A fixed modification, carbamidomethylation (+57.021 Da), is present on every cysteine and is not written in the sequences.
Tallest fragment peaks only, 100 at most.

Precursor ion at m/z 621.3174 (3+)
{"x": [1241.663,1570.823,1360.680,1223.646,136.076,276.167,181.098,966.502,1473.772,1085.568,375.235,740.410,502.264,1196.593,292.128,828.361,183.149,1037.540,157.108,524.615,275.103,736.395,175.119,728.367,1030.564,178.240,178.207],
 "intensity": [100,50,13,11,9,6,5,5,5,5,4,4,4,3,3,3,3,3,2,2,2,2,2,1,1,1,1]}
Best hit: YQPISENPSVTRN[+0.9840]SLR
ID confidence: probable, 85%
Calculated monoisotopic mass: 1860.9330 Da
Intensity explained: 38%
Cleavages seen: 6 of 15
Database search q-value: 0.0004
Residues whose order the peaks leave open: Y1-Q2, S5-N7, P8-N13, S14-L15
Annotation:
Y immonium 136.08
y1-H2O 157.11
y1 175.12
b2-NH3 275.10
b2 292.13
y3 375.24
b4 502.26
y9 1030.56
y12 1360.68
y13 1473.77
y14 1570.82

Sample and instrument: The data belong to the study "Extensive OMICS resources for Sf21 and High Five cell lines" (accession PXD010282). The study's record names Spodoptera frugiperda and Trichoplusia ni. Sample conditions: strain: High Five; material: cells; extract: tryptic peptides, high pH reversed-phase prefractionated; method: MaxQuant Andromeda peak list, HCD FTMS. The sample was digested using trypsin. Multiply charged fragments may be listed at their singly charged m/z, since the data were charge-deconvoluted.